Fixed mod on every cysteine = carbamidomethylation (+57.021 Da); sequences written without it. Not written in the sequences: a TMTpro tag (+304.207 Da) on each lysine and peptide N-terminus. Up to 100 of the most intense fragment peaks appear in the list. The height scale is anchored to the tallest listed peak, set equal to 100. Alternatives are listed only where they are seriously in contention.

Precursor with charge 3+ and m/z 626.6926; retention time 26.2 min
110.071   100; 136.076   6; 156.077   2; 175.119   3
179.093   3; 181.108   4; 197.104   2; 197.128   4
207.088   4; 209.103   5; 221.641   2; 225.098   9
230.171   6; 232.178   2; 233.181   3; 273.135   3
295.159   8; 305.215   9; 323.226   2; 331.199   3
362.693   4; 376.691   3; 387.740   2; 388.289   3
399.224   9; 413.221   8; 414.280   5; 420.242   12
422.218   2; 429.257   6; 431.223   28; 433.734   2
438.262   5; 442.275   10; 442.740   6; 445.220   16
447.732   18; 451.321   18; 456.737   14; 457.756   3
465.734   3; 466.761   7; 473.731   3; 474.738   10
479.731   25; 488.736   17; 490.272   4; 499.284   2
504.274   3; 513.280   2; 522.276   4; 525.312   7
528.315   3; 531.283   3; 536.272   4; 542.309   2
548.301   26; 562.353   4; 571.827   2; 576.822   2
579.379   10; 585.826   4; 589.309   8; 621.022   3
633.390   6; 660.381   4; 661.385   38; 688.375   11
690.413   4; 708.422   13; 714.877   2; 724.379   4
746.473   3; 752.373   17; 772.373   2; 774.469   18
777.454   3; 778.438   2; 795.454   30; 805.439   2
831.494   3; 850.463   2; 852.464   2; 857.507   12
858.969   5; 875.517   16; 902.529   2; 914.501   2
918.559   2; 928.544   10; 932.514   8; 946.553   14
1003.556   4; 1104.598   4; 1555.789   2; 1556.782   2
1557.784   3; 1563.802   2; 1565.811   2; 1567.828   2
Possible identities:
#1 DQLLTAHSEQK, probability 99%
Mods: only the fixed ones; Theoretical neutral mass: 1877.0504 Da; Mass error: +3.0 ppm; Bonds covered: 10 of 10; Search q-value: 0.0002; Measured neutral mass: 1877.056 Da
Explained peaks:
110.071 → immonium H
661.385 → b3
795.454 → y4
548.301 → b2
774.469 → b4
451.321 → y1
875.517 → b5
946.553 → b6
708.422 → y3
857.507 → b5-H2O
420.242 → b1
579.379 → y2
928.544 → b6-H2O
225.098 → HS internal
305.215 → tag ion
932.514 → y5
466.761 → y5²⁺
633.390 → a3
209.103 → AH internal
181.108 → AH-CO internal
1104.598 → y7
562.353 → y2-NH3
690.413 → y3-H2O
207.088 → HS-H2O internal
1003.556 → y6
585.826 → b8²⁺
457.756 → y5-H2O²⁺
746.473 → a4
621.022 → parent-NH3³⁺
576.822 → b8-H2O²⁺
542.309 → b7²⁺
918.559 → a6
197.104 → HS-CO internal
914.501 → y5-H2O

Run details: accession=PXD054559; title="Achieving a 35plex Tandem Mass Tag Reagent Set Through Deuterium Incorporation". Sample: Homo sapiens. Conditions of this sample: material: cells. The digestion used trypsin. How were the ions fragmented? By HCD.